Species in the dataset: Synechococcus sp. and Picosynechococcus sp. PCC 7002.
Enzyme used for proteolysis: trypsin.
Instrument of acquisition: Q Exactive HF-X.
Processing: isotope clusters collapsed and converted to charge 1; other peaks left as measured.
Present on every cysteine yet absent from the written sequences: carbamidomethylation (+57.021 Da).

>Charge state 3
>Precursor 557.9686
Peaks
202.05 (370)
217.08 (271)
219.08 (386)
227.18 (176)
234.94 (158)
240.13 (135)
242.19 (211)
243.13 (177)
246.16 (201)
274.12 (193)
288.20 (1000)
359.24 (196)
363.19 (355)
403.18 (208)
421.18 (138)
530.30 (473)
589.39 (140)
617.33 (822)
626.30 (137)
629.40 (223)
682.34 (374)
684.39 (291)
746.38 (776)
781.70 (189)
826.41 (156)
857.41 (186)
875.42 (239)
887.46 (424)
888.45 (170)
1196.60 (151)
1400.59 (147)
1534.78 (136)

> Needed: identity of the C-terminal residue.
The residue is arginine (R).

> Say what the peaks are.
y2 +AR = 246.16, y3 +L = 359.24, y5 +GN = 530.30, y6 +S = 617.33, y7 +E = 746.38, y8 +E = 875.42, b2 +LK = 242.19, b6 = 684.39, y8-H2O = 857.41

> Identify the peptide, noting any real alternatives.
LKELEALEESGNLAR (confidence 99%)

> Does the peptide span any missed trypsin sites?
Cleavage was missed after K2, for a total of 1.

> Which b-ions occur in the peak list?
b2 and b6.

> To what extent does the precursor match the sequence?
The error is 0.0 ppm, given a calculated m/z of 557.9686.